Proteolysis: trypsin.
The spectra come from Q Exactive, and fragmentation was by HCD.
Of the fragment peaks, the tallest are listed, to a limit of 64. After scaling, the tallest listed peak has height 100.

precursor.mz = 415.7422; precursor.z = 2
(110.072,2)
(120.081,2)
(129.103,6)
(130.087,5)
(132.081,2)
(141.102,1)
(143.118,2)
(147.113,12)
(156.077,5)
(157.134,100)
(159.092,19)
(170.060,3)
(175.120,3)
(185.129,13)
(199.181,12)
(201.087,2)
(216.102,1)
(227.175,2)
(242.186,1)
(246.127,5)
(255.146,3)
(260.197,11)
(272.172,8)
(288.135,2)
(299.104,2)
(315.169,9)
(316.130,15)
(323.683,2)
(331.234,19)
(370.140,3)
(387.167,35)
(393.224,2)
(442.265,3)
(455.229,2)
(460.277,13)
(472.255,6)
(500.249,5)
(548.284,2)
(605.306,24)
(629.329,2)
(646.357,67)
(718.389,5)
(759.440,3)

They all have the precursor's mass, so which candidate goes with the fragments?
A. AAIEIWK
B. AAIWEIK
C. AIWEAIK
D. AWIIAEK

Best fit: C
Compare the matched b and y ions: 2 for A, 3 for B, 9 for C and 3 for D.

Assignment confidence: confident, 99%
Peaks accounted for: y1-H2O at 129.10, y1-NH3 at 130.09, y1 at 147.11, a2 at 157.13, immonium W at 159.09, b2 at 185.13, internal-EA at 201.09, y2-H2O at 242.19, y2 at 260.20, internal-WE-CO at 288.14, y5-NH3²⁺ at 315.17, internal-WE at 316.13, y5²⁺ at 323.68, y3 at 331.23, internal-WEA at 387.17, y4-H2O at 442.27, y4 at 460.28, a4 at 472.26, b4 at 500.25, y5-NH3 at 629.33, y5 at 646.36, y6 at 759.44